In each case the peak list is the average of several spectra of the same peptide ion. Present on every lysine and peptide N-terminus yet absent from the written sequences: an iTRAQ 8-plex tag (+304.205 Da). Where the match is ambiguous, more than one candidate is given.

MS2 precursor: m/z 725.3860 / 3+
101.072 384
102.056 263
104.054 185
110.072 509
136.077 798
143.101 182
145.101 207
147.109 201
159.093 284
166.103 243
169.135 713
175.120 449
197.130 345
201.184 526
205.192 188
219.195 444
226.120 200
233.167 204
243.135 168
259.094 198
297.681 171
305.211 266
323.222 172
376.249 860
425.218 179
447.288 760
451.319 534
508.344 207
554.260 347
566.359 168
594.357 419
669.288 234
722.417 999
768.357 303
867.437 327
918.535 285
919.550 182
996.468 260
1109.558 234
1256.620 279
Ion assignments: 175.120 (y1 +R), 425.218 (y3 +SY), 554.260 (y4 +E), 669.288 (y5 +D), 768.357 (y6 +V), 867.437 (y7 +V), 996.468 (y8 +E), 1109.558 (y9 +L), 1256.620 (y10 +F), 376.249 (b1 +A), 447.288 (b2 +A), 594.357 (b3 +F), 722.417 (b4 +Q), 918.535 (b6 +PV), 566.359 (a3), 169.135 (int(PV-CO)), 197.130 (int(PV)), 226.120 (int(QP)), 243.135 (int(LE)), 101.072 (Q immonium), 102.056 (E immonium), 136.077 (Y immonium), 305.211 (cleaved tag), 919.550 (b6 isotope)
Peptide call: AAFQPVFLEVVDESYR (confidence 99%)
PTMs: only the fixed ones
Molecular formula: C94[13C]7H152N23[15N]O29
Calculated mass: 2173.1362 Da
Share of listed intensity explained: 68%
Backbone bonds with an ion: 13 of 15
Protein: DNA-binding transcriptional regulator BolA (bolA, P0ABE2)
Order not fixed by the main ion series: P5-V6, S14-Y15

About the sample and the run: Derived from Escherichia coli. The method of fragmentation was HCD.